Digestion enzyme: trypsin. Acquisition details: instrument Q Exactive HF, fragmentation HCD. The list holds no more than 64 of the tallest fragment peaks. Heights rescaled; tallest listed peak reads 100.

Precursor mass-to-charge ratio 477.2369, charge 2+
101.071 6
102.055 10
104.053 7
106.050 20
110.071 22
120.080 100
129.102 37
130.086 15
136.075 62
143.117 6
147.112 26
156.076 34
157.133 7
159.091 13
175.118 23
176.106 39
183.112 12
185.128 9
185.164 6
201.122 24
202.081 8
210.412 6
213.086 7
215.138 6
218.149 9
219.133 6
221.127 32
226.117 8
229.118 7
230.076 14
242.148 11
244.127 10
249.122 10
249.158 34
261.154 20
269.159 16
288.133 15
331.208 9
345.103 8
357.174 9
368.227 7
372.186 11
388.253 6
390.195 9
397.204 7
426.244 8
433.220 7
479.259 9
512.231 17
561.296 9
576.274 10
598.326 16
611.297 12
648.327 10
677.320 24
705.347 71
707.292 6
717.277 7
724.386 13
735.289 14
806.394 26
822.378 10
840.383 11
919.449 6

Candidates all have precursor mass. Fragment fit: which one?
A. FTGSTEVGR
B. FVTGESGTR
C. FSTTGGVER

A, FTGSTEVGR. Matches (b and y ions) = 7 for A, 2 for B and 2 for C.

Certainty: secure, 99%
Ions assigned:
* 175.118 = y_1 +R
* 331.208 = y_3 +VG
* 561.296 = y_5 +TE
* 648.327 = y_6 +S
* 705.347 = y_7 +G
* 806.394 = y_8 +T
* 249.122 = b_2 +FT
* 288.133 = b_3-H2O
* 221.127 = a_2
* 102.055 = imm. E
* 120.080 = imm. F